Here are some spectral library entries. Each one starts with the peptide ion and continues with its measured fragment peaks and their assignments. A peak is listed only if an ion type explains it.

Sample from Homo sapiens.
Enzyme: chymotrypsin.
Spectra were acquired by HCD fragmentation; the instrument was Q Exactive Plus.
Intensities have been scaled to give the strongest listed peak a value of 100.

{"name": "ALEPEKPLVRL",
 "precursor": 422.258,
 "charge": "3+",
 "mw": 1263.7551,
 "mzs": [102.055, 132.102, 157.134, 183.149, 185.128, 199.108, 209.091, 211.145, 215.139, 227.103, 240.134, 243.134, 258.145, 288.203, 299.208, 317.871, 354.743, 355.197, 363.255, 387.271, 476.303, 500.358, 531.819, 540.819, 580.382, 597.409, 725.501, 854.544, 951.597],
 "intensities": [11, 14, 91, 3, 38, 15, 5, 2, 9, 23, 29, 8, 4, 3, 7, 4, 3, 7, 12, 7, 36, 6, 56, 4, 3, 100, 18, 12, 5],
 "ann": ["imm. E", "y1", "a2", "PL-CO internal", "b2", "EP-CO internal", "EP-H2O internal", "PL internal", "LE-CO internal", "EP internal", "EK-H2O internal", "LE internal", "EK internal", "y2", "y5²⁺", "y8³⁺", "y6-NH3²⁺", "PEK internal", "y6²⁺", "y3", "y8²⁺", "y4", "y9-H2O²⁺", "y9²⁺", "y5-NH3", "y5", "y6", "y7", "y8"]}
P(correct): 0.99